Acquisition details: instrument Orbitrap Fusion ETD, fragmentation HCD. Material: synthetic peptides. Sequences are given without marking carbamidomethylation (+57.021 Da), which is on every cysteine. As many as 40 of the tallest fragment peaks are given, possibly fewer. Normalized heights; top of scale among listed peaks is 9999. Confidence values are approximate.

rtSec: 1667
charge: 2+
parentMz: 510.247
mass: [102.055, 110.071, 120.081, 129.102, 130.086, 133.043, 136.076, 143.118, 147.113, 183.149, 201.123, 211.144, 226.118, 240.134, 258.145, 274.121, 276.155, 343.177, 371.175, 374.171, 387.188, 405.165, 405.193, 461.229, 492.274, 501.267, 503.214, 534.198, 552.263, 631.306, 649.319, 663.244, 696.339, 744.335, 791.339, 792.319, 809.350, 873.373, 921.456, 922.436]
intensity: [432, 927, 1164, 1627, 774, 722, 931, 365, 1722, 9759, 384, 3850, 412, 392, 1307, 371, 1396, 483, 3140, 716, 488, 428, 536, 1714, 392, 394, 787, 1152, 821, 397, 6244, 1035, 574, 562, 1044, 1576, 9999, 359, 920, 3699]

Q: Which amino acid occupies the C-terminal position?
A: Lysine, i.e. K.

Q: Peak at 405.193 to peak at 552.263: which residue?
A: Here the gap is 147.070, a match for phenylalanine (F) with its residue mass of 147.068.

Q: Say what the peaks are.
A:
147.11	y1 +K
276.16	y2 +E
405.19	y3 +E
552.26	y4 +F
649.32	y5 +P
809.35	y6 +C
922.44	y7 +I
211.14	b2 +PI
371.18	b3 +C
744.34	b6 +PFE
873.37	b7 +E
129.10	y1-H2O
130.09	y1-NH3
258.15	y2-H2O
387.19	y3-H2O
631.31	y5-H2O
791.34	y6-H2O
792.32	y6-NH3
183.15	a2
343.18	a3
274.12	internal IC
374.17	internal PFE
405.17	internal CPF
503.21	internal PFEE
534.20	internal CPFE
102.06	immonium E
120.08	immonium F
133.04	immonium C(cam)

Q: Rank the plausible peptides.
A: PICPFEEK
Estimated confidence: almost certain, 99%

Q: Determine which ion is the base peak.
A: You are looking at y6 at m/z 809.350, which corresponds to the last 6 residues (CPFEEK), charge 1+.